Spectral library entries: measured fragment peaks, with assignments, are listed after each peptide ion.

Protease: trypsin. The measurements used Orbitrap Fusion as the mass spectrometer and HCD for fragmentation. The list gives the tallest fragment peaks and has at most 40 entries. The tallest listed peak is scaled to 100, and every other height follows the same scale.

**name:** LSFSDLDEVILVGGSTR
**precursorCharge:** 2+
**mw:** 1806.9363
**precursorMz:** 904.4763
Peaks
    148.16  6.1
    173.13  13.9 "a2"
    173.43  34.4
    175.12  10.3 "y1"
    201.12  17.6 "b2"
    205.09  6.5
    207.11  16.5 "int(SF-CO)"
    229.12  9.5 "int(DL)"
    235.11  16.9 "int(SF)"
    245.08  8.0 "int(DE)"
    263.36  6.6
    276.17  9.0 "y2"
    309.69  7.0
    330.18  24.1 "b3-H2O"
    332.12  12.3 "int(FSD-H2O)"
    344.15  7.7 "int(DLD)"
    350.13  11.0 "int(FSD)"
    420.22  14.4 "y4"
    431.18  8.3 "int(SDLD)"
    437.17  10.3 "int(SFSD)"
    477.24  92.2 "y5"
    532.24  10.8 "b5-H2O"
    576.31  40.7 "y6"
    595.81  8.8
    689.39  60.6 "y7"
    768.33  13.3
    776.31  7.1
    802.48  100.0 "y8"
    856.09  8.4
    901.55  50.1 "y9"
    907.40  7.9 "b8"
    940.94  7.7
    1030.59  53.4 "y10"
    1145.61  89.9 "y11"
    1258.69  38.4 "y12"
    1281.68  9.7
    1286.76  8.6
    1373.72  32.2 "y13"
    1411.63  7.3
    1460.76  34.4 "y14"
Match confidence: 0.99